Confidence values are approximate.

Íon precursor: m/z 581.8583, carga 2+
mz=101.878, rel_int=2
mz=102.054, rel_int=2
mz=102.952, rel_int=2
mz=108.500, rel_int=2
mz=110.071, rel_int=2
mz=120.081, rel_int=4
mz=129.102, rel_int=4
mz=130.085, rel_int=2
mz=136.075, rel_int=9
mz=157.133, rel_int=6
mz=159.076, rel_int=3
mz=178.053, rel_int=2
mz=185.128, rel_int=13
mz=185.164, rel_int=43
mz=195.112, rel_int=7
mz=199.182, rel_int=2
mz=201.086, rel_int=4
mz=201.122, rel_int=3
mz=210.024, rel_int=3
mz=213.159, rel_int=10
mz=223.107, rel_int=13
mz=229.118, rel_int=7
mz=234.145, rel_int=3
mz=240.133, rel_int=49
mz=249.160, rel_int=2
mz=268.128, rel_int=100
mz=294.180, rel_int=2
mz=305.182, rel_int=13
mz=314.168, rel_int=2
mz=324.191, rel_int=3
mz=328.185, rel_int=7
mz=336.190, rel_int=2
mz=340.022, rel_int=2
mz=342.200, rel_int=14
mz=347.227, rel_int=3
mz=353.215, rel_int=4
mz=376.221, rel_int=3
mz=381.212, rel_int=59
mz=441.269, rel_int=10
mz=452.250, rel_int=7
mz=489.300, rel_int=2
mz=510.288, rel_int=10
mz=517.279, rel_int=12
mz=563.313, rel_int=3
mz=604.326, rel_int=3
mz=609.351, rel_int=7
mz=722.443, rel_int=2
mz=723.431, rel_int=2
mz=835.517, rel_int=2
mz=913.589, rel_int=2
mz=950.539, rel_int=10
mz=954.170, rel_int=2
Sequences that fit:
* VIDLLVYISK, 99%
Mods: none | Chemical formula: C56H95N11O15 | Error: +1.0 ppm | Source protein: Glyceraldehyde-3-phosphate dehydrogenase (gpdA, Q94469) | Residues: 324-333 | Organism: Dictyostelium discoideum
Assigned peaks:
mz=101.878, rel_int=2, id=unknown
mz=102.054, rel_int=2, id=unknown
mz=102.952, rel_int=2, id=unknown
mz=108.500, rel_int=2, id=unknown
mz=110.071, rel_int=2, id=unknown
mz=120.081, rel_int=4, id=unknown
mz=129.102, rel_int=4, id=y1-H2O
mz=130.085, rel_int=2, id=y1-NH3
mz=136.075, rel_int=9, id=Y immonium
mz=157.133, rel_int=6, id=unknown
mz=159.076, rel_int=3, id=unknown
mz=178.053, rel_int=2, id=unknown
mz=185.128, rel_int=13, id=unknown
mz=185.164, rel_int=43, id=a2
mz=195.112, rel_int=7, id=unknown
mz=199.182, rel_int=2, id=unknown
mz=201.086, rel_int=4, id=unknown
mz=201.122, rel_int=3, id=unknown
mz=210.024, rel_int=3, id=unknown
mz=213.159, rel_int=10, id=b2
mz=223.107, rel_int=13, id=unknown
mz=229.118, rel_int=7, id=unknown
mz=234.145, rel_int=3, id=y2
mz=240.133, rel_int=49, id=unknown
mz=249.160, rel_int=2, id=unknown
mz=268.128, rel_int=100, id=unknown
mz=294.180, rel_int=2, id=unknown
mz=305.182, rel_int=13, id=y5++
mz=314.168, rel_int=2, id=unknown
mz=324.191, rel_int=3, id=unknown
mz=328.185, rel_int=7, id=b3
mz=336.190, rel_int=2, id=unknown
mz=340.022, rel_int=2, id=unknown
mz=342.200, rel_int=14, id=internal-IDL
mz=347.227, rel_int=3, id=y3
mz=353.215, rel_int=4, id=y6-NH3++
mz=376.221, rel_int=3, id=internal-LVY
mz=381.212, rel_int=59, id=unknown
mz=441.269, rel_int=10, id=b4
mz=452.250, rel_int=7, id=unknown
mz=489.300, rel_int=2, id=unknown
mz=510.288, rel_int=10, id=y4
mz=517.279, rel_int=12, id=unknown
mz=563.313, rel_int=3, id=unknown
mz=604.326, rel_int=3, id=unknown
mz=609.351, rel_int=7, id=y5
mz=722.443, rel_int=2, id=y6
mz=723.431, rel_int=2, id=unknown
mz=835.517, rel_int=2, id=y7
mz=913.589, rel_int=2, id=unknown
mz=950.539, rel_int=10, id=y8
mz=954.170, rel_int=2, id=unknown

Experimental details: The study's record names Dictyostelium discoideum and Salmonella enterica subsp. enterica serovar Typhimurium str. 14028S. Peptides were generated by digestion with trypsin. Peptides were fragmented with HCD and the spectra were recorded on Q Exactive.